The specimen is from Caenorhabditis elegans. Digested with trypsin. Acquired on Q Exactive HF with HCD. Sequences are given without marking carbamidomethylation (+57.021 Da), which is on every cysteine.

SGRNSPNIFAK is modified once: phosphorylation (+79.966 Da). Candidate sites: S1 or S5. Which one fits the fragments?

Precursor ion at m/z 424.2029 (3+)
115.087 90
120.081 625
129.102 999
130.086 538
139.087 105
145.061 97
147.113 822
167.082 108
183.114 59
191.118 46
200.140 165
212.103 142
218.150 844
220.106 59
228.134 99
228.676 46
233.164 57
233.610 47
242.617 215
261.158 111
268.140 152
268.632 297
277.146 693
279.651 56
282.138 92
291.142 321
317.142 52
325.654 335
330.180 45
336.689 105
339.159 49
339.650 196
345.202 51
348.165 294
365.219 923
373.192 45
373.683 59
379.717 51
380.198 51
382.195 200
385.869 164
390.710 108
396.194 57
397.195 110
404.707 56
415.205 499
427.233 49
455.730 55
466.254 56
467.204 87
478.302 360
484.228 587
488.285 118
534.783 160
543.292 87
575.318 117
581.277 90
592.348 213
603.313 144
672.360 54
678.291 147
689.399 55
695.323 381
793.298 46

For b2 at 145.061 and b4 at 415.205, S5 gives a match and placement on S1 gives none. The modified residue is S5: SGRNS[Phospho]PNIFAK.

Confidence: 90%
Alternative assignments: S[Phospho]GRNSPNIFAK [10%]
Peak annotations (top candidate): {"120.081": "imm F", "129.102": "y1-H2O", "130.086": "y1-NH3", "145.061": "b2", "147.113": "y1", "183.114": "y3²⁺", "200.140": "y2-H2O", "212.103": "internal PN", "218.150": "y2", "228.134": "internal NI", "233.164": "internal IF-CO", "242.617": "b5-H3PO4²⁺", "261.158": "internal IF", "291.142": "b6-H3PO4²⁺", "336.689": "y6-NH3²⁺", "345.202": "y6²⁺", "348.165": "b7-H3PO4²⁺", "365.219": "y3", "379.717": "y7-H3PO4²⁺", "397.195": "b4-H2O", "404.707": "b8-H3PO4²⁺", "415.205": "b4", "478.302": "y4", "484.228": "b5-H3PO4", "543.292": "y10-H3PO4²⁺", "575.318": "y5-NH3", "581.277": "b6-H3PO4", "592.348": "y5", "689.399": "y6", "695.323": "b7-H3PO4", "793.298": "b7"}